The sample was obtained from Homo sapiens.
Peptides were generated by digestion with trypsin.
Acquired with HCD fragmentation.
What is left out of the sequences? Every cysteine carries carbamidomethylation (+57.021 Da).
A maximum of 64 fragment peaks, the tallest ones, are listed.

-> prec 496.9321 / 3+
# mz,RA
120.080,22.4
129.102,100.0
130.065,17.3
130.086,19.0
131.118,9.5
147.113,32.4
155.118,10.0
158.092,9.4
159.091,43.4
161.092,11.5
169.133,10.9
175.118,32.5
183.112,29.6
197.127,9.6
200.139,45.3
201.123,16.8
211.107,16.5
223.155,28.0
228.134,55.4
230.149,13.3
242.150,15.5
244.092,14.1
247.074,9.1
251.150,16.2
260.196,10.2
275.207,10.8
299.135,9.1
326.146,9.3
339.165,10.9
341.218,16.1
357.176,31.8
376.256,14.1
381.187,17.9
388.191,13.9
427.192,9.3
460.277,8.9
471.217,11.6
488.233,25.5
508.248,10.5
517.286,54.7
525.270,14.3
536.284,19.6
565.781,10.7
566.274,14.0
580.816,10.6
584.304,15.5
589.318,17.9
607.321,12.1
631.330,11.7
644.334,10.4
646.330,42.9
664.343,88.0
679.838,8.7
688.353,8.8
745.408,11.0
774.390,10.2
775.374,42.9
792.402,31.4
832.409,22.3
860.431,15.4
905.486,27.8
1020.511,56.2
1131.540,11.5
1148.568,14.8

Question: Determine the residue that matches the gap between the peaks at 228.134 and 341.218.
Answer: Taking the difference yields 113.084, in agreement with leucine or isoleucine (L/I), residue mass 113.084.

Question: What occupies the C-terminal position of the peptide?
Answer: Lysine (K).

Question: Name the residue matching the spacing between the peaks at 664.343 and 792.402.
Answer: A residue mass of 128.059, that of glutamine (Q), matches the observed gap of 128.059.

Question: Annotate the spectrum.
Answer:
- 147.113: y1 +K
- 275.207: y2 +K
- 376.256: y3 +T
- 536.284: y4 +C
- 607.321: y5 +A
- 664.343: y6 +G
- 792.402: y7 +Q
- 905.486: y8 +L
- 1020.511: y9 +D
- 1148.568: y10 +Q
- 631.330: y11^2 +L
- 688.353: y12^2 +N
- 228.134: b2 +IN
- 341.218: b3 +L
- 584.304: b5 +QD
- 129.102: y1-18
- 130.086: y1-17
- 646.330: y6-18
- 774.390: y7-18
- 775.374: y7-17
- 388.191: y7-17^2
- 1131.540: y10-17
- 565.781: y10-18^2
- 566.274: y10-17^2
- 679.838: y12-17^2
- 211.107: b2-17
- 200.139: a2
- 230.149: internal-TK
- 242.150: internal-LQ
- 244.092: internal-QD
- 357.176: internal-LQD
- 471.217: internal-NLQD

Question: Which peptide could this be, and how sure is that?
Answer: INLQDLQGACTKK
How sure: 99%

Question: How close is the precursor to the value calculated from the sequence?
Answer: Theoretical m/z 496.9328; mass error -1.4 ppm.

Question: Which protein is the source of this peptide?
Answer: 3-hydroxy-3-methylglutaryl-coenzyme A reductase (HMGCR, P04035), residues 874 to 886.